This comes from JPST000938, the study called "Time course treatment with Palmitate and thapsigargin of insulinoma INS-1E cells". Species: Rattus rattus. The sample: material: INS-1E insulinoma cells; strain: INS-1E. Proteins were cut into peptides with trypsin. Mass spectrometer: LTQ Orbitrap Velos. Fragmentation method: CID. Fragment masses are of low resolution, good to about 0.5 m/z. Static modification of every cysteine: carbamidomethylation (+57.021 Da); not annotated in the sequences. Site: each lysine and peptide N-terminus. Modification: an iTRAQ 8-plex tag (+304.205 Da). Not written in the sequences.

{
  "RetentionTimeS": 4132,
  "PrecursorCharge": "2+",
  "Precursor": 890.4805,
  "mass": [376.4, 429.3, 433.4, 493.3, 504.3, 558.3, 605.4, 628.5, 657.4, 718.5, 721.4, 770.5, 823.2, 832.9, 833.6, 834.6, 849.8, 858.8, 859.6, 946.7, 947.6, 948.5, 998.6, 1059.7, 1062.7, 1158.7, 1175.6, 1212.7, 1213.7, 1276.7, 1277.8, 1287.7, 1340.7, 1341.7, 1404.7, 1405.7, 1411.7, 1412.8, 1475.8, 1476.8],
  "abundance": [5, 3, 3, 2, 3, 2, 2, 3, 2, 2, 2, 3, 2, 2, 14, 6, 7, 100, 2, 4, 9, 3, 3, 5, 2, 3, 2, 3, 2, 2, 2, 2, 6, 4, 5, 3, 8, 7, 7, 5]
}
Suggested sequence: AGATLDILVENM[Oxidation]GR
Posterior probability: 0.99
Mods: oxidation on M12; Calculated mass: 1778.9503 Da; Backbone bonds with an ion: 10 of 13; Residues the ladder does not order: N11-R14
Matched peaks: b6 = 833.6; y8 = 947.6; b1 = 376.4; y13 = 1404.7; b8 = 1059.7; b7 = 946.7; b3 = 504.3; y8 iso1 = 948.5; b9 = 1158.7; y13 iso1 = 1405.7; b2 = 433.4; b4 = 605.4; y9 = 1062.7; b10 = 1287.7; y11 = 1276.7; y6 = 721.4; y10 = 1175.6; b5 = 718.5; y11 iso1 = 1277.8; y4 = 493.3